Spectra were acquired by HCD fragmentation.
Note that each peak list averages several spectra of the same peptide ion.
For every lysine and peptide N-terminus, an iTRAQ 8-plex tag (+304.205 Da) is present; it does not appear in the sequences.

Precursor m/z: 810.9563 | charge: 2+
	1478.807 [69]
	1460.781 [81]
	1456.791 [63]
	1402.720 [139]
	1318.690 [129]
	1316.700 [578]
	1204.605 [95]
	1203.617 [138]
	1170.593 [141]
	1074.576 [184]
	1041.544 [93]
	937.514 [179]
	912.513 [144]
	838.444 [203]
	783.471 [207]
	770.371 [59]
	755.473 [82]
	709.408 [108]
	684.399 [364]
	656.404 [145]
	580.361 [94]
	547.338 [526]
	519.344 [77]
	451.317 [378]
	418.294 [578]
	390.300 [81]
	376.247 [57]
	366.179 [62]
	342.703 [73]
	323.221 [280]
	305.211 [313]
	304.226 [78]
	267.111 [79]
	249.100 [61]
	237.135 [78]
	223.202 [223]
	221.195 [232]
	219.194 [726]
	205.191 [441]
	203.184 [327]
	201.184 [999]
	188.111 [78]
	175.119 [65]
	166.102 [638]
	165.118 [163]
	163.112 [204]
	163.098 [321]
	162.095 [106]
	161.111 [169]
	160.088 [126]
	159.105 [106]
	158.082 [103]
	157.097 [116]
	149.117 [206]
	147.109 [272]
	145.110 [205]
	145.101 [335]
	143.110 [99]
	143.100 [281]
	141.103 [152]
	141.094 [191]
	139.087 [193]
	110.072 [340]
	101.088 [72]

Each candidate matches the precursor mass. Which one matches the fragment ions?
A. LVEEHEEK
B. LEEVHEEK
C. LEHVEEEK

Answer: C

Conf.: confident, 99%
Annotation: 418.294 = b(1) | 547.338 = b(2) | 451.317 = y(1) | 684.399 = b(3) | 110.072 = immonium H | 305.211 = whole tag | 783.471 = b(4) | 838.444 = y(4) | 1074.576 = y(6) | 937.514 = y(5) | 656.404 = a(3) | 912.513 = b(5) | 1170.593 = b(7) | 1203.617 = y(7) | 709.408 = y(3) | 1204.605 = y(7)+i | 580.361 = y(2) | 1041.544 = b(6) | 755.473 = a(4) | 390.300 = a(1) | 519.344 = a(2) | 366.179 = internal EHV